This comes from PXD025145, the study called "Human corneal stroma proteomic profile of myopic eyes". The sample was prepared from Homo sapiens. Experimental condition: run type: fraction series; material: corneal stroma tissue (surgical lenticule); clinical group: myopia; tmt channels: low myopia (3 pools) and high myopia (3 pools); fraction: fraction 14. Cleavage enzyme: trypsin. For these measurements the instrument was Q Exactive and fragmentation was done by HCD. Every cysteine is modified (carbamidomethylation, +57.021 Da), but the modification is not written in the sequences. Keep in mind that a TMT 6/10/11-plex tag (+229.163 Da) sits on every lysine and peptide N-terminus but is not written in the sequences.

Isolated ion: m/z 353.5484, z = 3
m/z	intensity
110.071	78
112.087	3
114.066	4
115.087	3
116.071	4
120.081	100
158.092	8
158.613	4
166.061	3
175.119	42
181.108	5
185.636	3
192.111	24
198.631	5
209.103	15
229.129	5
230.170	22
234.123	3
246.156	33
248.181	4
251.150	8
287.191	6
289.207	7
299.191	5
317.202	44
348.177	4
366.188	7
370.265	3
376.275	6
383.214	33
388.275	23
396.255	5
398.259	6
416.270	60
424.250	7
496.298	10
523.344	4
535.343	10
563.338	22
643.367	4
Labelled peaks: imm. H = 110.071, imm. R-NH3 = 112.087, imm. F = 120.081, y1-NH3 = 158.092, y1 = 175.119, int(HA-CO) = 181.108, y3++ = 192.111, int(HA) = 209.103, y2-NH3 = 229.129, whole tag = 230.170, y2 = 246.156, int(LH) = 251.150, a1 = 289.207, b1 = 317.202, y3-NH3 = 366.188, y3 = 383.214, a2 = 388.275, b2-H2O = 398.259, b2 = 416.270, y4 = 496.298, a3 = 535.343, b3 = 563.338, y5 = 643.367
Shortlist:
  SVFLHAR - confident
PTMs: only the fixed ones | Elemental formula: C46[13C]4H80N13[15N]O11 | Monoisotopic mass: 1057.6236 Da | Precursor mass error: -0.2 ppm | Intensity explained: 89% | Bonds covered: 6 of 6 | From protein: Complement component C8 beta chain (C8B, P07358) | Residues the ladder does not order: none